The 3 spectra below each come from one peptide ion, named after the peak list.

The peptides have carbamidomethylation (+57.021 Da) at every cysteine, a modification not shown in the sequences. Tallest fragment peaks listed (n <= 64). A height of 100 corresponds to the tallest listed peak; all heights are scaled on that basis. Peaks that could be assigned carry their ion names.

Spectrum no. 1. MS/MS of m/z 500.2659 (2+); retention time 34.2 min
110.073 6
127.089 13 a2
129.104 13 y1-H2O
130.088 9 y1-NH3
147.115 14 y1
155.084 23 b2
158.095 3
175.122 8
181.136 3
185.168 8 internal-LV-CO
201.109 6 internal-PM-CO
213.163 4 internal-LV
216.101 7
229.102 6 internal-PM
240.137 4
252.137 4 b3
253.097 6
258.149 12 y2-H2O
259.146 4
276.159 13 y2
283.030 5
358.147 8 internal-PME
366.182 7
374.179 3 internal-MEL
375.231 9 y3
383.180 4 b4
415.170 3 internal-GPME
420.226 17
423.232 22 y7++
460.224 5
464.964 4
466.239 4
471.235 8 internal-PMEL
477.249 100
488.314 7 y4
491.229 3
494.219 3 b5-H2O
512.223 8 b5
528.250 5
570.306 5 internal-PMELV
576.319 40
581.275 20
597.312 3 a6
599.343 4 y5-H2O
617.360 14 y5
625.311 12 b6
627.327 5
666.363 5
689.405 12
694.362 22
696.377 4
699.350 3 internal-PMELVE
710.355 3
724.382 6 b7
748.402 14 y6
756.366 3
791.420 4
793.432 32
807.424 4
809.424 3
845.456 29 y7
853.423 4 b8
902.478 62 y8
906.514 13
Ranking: {"PGPMELVEK": 0.99}
Elemental formula: C44H74N10O14S
Matched intensity: 50%

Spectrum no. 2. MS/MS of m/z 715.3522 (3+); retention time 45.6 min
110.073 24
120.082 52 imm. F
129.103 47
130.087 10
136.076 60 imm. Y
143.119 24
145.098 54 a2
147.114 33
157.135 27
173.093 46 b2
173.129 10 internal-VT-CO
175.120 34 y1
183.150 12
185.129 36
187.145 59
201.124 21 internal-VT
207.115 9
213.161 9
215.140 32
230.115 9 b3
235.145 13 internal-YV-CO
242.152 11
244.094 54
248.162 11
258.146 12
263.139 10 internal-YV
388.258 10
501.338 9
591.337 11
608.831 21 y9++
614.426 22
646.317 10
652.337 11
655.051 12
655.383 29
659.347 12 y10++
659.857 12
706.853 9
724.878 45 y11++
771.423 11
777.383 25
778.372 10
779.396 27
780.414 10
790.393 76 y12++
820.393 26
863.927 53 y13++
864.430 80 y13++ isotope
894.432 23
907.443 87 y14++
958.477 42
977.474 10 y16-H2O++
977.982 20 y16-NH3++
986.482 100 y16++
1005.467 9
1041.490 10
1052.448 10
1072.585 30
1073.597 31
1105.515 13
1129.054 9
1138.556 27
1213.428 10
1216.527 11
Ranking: {"TAGTSFMMTPYVVTRYYR": 0.99}
Elemental formula: C97H146N24O27S2
Matched intensity: 48%

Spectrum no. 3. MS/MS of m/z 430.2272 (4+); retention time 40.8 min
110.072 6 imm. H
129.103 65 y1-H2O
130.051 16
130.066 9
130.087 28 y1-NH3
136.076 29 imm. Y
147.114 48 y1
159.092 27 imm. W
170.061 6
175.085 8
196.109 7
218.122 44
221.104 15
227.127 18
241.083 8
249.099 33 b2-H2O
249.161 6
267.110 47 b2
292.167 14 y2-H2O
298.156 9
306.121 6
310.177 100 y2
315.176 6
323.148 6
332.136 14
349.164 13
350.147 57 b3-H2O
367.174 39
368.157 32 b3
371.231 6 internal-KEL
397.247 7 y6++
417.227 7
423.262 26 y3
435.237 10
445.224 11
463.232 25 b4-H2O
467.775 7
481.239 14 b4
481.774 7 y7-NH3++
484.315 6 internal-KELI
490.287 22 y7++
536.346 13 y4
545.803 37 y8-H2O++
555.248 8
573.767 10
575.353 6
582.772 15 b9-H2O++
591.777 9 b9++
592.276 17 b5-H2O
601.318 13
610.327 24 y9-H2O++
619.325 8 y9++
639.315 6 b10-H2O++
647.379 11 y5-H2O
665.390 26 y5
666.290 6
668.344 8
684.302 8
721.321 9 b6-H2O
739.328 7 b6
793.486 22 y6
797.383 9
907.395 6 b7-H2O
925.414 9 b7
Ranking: {"EHTIEEWKELIYK": 0.99}
Elemental formula: C80H120N18O24
Matched intensity: 71%

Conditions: The sample comes from Homo sapiens. The peptides come from proteins digested with trypsin. Fragmentation was done with HCD.